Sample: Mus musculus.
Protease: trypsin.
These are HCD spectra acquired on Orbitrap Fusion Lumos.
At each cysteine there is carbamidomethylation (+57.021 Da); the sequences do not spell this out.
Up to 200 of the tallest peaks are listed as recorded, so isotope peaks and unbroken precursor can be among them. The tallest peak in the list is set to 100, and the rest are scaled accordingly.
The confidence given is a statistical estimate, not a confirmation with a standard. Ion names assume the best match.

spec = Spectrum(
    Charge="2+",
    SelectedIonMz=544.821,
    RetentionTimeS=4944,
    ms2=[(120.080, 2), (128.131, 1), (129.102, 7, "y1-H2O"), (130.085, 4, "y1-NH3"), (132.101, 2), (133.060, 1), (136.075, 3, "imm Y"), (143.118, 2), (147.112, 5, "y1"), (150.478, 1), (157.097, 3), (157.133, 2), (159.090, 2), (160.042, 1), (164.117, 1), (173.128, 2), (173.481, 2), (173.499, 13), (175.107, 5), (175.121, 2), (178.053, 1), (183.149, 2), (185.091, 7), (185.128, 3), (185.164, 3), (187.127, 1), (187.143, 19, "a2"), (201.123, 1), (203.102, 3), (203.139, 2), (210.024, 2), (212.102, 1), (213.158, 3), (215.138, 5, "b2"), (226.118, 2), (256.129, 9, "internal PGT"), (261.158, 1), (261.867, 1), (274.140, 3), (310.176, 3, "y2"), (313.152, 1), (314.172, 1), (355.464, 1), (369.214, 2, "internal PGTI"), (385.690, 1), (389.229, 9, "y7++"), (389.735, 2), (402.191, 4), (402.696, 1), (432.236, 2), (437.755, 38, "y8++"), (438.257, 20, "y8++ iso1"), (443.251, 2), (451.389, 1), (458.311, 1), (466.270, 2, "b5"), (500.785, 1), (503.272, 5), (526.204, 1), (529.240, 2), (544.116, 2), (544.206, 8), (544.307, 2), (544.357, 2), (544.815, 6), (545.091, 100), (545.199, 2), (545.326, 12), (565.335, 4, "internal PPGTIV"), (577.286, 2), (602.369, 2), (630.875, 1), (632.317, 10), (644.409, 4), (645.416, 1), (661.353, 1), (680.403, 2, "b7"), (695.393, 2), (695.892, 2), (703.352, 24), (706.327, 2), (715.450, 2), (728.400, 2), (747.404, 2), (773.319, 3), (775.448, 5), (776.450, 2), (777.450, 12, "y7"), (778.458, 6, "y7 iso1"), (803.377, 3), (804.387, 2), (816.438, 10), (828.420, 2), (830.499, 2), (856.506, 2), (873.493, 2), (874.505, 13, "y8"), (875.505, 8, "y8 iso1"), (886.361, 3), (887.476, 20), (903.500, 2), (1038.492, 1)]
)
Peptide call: TLPPGTIVYK (secure, 99%)
Modified residues: none; Chemical formula: C52H85N11O14; Share of listed intensity explained: 33%; Organism: Mus musculus; Cleavage: one end was not made by the enzyme